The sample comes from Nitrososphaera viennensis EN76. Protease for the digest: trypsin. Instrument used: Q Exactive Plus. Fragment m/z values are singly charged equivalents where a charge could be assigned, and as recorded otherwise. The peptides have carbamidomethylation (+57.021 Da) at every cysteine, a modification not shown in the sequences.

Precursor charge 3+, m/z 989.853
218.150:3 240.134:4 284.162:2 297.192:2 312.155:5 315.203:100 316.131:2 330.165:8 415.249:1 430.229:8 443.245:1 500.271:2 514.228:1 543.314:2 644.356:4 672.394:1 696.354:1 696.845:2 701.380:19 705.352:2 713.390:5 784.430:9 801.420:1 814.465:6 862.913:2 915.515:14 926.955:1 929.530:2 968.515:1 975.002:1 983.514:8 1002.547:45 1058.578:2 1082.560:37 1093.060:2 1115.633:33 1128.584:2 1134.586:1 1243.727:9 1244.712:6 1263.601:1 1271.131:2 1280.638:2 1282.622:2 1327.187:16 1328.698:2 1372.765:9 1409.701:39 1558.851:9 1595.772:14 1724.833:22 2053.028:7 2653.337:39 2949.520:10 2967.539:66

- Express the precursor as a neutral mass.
  2966.537 Da = 3 × (m/z − 1.00728).

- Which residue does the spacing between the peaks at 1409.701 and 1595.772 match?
  The difference is 186.071, which corresponds to tryptophan (W), residue mass 186.079.

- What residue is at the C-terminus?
  Lysine [K].

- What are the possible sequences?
  ISELGGRAPSNPTEWEKLSTIGTLDPAK (very strong)

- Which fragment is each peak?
    315.203 y(3)
  2967.539 precursor
  1002.547 y(10)
  1409.701 b(14)
  2653.337 b(25)
  1082.560 b(11)
  1115.633 y(11)
  1724.833 b(16)
  701.380 y(7)
  1327.187 b(25)^2+
  915.515 y(9)
  1595.772 b(15)
  1558.851 y(14)
  1372.765 y(13)
  1243.727 y(12)
  784.430 b(8)
  430.229 y(4)
  983.514 b(18)^2+
  330.165 b(3)
  2053.028 b(19)
  814.465 y(8)
  713.390 b(7)
  312.155 b(3)-H2O
  644.356 y(6)
  218.150 y(2)
  543.314 y(5)
  862.913 b(16)^2+
  297.192 y(3)-H2O
  500.271 b(5)
  696.845 b(14)-NH3^2+
  316.131 EW internal
  705.352 b(14)^2+
  975.002 b(18)-NH3^2+
  968.515 b(10)
  926.955 b(17)^2+
  443.245 b(4)
  514.228 PTEW internal